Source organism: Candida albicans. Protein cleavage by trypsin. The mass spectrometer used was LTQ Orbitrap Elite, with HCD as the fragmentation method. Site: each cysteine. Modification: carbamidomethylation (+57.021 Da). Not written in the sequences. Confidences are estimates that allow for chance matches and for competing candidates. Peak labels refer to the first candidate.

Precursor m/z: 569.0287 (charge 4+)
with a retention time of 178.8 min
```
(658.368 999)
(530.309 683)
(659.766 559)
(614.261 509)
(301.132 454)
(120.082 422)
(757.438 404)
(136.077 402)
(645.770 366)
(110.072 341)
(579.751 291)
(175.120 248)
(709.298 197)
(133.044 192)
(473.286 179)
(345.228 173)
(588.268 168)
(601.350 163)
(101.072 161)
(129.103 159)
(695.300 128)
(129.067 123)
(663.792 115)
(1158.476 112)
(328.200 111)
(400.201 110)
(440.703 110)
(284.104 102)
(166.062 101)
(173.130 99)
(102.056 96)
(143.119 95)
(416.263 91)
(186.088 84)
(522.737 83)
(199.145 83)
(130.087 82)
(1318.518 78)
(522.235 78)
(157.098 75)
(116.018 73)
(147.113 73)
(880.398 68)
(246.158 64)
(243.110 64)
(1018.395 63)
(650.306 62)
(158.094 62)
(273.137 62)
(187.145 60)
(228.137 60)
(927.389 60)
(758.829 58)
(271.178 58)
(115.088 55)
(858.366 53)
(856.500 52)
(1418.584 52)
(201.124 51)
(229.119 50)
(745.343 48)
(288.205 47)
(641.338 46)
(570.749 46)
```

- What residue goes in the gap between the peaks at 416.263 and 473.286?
  The gap is 57.023, which matches glycine (G), residue mass 57.021.

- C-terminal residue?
  Arginine, i.e. R.

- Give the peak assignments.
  {"y1+": 175.12, "y2+": 288.21, "y3+": 345.23, "y4+": 416.26, "y5+": 473.29, "y6+": 530.31, "y7+": 601.35, "y8+": 658.37, "y9+": 757.44, "y10+": 856.50, "b2+": 301.13, "b3+": 400.20, "b7+": 880.40, "b7++": 440.70, "b8++": 522.24, "b9++": 579.75, "b10+": 1318.52, "b10++": 659.77, "b11++": 709.30, "b12++": 758.83, "y1-NH3+": 158.09, "y2-NH3+": 271.18, "y3-NH3+": 328.20, "y8-NH3+": 641.34, "b9-H2O++": 570.75, "a2+": 273.14, "int GA-CO": 101.07, "int GA": 129.07, "int VG-CO": 129.10, "int VG": 157.10, "int GAG": 186.09, "int VV": 199.15, "int VGA": 228.14, "int GAGG": 243.11, "Imm-E": 102.06, "Imm-H": 110.07, "Imm-C(cam)": 133.04, "Imm-Y": 136.08, "b8++ iso1": 522.74}

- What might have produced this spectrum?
  1. YHVVDHEYDCVVVGAGGAGLR 99%

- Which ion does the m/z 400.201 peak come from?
  What appears at m/z 400.201 is b3+, namely the first 3 residues (YHV), charge 1+.

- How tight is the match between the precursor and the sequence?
  Calculation gives m/z 569.0247, hence an error of +7.1 ppm.

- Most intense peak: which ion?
  What appears at m/z 658.368 is y8+, namely the last 8 residues (GAGGAGLR), charge 1+.